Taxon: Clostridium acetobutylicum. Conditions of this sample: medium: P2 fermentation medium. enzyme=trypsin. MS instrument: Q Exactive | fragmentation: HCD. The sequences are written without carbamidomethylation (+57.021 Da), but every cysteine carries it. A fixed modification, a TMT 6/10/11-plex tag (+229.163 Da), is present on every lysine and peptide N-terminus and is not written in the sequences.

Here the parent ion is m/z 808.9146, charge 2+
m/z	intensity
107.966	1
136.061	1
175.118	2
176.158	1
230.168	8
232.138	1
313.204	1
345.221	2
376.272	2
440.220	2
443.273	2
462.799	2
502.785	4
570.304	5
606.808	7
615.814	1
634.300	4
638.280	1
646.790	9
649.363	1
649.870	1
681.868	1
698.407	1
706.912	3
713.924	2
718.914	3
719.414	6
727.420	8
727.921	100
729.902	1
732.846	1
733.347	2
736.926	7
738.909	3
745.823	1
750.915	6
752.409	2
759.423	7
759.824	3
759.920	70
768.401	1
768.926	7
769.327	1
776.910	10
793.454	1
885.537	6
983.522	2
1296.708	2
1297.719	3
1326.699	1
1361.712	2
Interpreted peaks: 175.118 y1, 232.138 y2, 345.221 y3, 983.522 y6, 634.300 b4, 885.537 y6-H3PO4, 443.273 y6-H3PO4(2+), 570.304 b4-CH4SO, 759.920 prec-H3PO4(2+), 776.910 prec-CH4SO(2+), 230.168 cleaved tag
Rank 1: M[Oxidation]AADNKS[Phospho]LGR
Conf.: strong
Next best: none close
PTMs: oxidation on M1 and phosphorylation on S7 | Calculated monoisotopic mass: 1615.8159 Da | Matched intensity: 35% | Organism: Clostridium acetobutylicum